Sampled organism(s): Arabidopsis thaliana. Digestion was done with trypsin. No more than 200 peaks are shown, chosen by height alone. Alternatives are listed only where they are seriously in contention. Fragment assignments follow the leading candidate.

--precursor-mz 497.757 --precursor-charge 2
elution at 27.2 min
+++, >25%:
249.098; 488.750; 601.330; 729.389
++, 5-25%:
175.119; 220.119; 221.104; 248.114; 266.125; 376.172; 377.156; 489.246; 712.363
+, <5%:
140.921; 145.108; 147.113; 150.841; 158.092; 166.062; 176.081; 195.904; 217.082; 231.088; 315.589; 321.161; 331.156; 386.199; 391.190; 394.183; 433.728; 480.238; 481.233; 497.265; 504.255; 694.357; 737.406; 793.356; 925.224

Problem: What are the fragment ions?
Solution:
m/z 158.092: y1-NH3+
m/z 175.119: y1+
m/z 217.082: int SE
m/z 248.114: b2-H2O+
m/z 249.098: b2-NH3+
m/z 266.125: b2+
m/z 376.172: b3-H2O+
m/z 377.156: b3-NH3+
m/z 391.190: y3+
m/z 394.183: b3+
m/z 433.728: y7++
m/z 488.750: prec-H2O++
m/z 489.246: prec-NH3++
m/z 601.330: y5+
m/z 712.363: y6-NH3+
m/z 729.389: y6+

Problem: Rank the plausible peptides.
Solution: QHQPLSER - 0.99